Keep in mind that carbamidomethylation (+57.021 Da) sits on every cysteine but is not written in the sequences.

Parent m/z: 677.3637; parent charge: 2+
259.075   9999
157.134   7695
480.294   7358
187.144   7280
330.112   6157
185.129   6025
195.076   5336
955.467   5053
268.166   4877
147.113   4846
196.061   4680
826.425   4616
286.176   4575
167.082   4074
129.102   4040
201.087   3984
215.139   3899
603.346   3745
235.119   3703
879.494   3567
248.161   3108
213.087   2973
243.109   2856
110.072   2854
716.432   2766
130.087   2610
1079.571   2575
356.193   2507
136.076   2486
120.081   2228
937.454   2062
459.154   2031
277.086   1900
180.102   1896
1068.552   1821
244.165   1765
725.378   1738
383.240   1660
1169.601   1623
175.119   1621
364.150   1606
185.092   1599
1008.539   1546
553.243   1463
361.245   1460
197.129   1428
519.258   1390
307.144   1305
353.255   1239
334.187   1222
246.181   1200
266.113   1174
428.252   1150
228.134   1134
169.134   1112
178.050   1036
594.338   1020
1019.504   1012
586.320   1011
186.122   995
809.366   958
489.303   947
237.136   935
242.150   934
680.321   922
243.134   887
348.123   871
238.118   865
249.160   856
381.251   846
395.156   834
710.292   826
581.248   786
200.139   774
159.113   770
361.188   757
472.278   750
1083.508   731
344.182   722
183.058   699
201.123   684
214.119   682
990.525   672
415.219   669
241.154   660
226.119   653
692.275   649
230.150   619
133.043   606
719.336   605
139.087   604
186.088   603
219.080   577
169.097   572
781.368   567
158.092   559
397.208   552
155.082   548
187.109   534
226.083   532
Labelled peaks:
- a2, 157.134
- y4, 480.294
- b2, 185.129
- y8, 955.467
- b3-H2O, 268.166
- y1, 147.113
- y7, 826.425
- b3, 286.176
- y1-H2O, 129.102
- imm. H, 110.072
- y1-NH3, 130.087
- y8-H2O, 937.454
- y9, 1068.552
- y6, 725.378
- y3, 383.240
- y10, 1169.601
- int PHV, 334.187
- y2, 246.181
- y5, 594.338
- b4-H2O, 381.251
- int TLE, 344.182
Interpretation: ALTLETMNPHVK (very high, 99%)
Modifications: none
Molecular formula: C59H100N16O18S
Theoretical neutral mass: 1352.7122 Da
Matched intensity: 33%
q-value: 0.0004
Precursor neutral mass: 1352.713 Da
Stretches of unproven order: A1-L2

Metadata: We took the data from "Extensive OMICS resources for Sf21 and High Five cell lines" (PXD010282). Species in the dataset: Spodoptera frugiperda and Trichoplusia ni. Sample conditions: strain: Sf21; material: cells; extract: tryptic peptides, high pH reversed-phase prefractionated; method: MaxQuant Andromeda peak list, HCD FTMS. Enzymatic digestion was performed using trypsin. Multiply charged fragments may be listed at their singly charged m/z, since the data were charge-deconvoluted.